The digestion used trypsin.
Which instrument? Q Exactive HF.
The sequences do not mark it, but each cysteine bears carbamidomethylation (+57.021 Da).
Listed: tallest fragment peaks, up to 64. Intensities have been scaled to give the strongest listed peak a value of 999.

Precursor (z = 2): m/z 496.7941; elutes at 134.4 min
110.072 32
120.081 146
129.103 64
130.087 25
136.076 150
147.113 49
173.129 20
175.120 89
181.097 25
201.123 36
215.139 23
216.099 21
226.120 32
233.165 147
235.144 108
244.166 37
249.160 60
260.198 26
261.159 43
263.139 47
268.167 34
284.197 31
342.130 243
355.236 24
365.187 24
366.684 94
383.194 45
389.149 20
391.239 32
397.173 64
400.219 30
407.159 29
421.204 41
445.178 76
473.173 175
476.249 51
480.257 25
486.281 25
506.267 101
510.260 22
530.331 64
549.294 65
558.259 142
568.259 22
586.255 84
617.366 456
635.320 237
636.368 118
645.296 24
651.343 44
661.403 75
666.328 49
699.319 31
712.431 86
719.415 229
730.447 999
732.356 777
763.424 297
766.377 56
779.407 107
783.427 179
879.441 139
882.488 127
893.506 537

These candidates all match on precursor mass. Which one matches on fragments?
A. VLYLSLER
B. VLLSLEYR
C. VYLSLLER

C, namely VYLSLLER.

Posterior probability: 0.99
Matched peaks: 175.12 is y1+, 530.33 is y4+, 617.37 is y5+, 730.45 is y6+, 893.51 is y7+, 263.14 is b2+, 400.22 is y3-NH3+, 712.43 is y6-H2O+, 235.14 is a2+, 136.08 is imm Y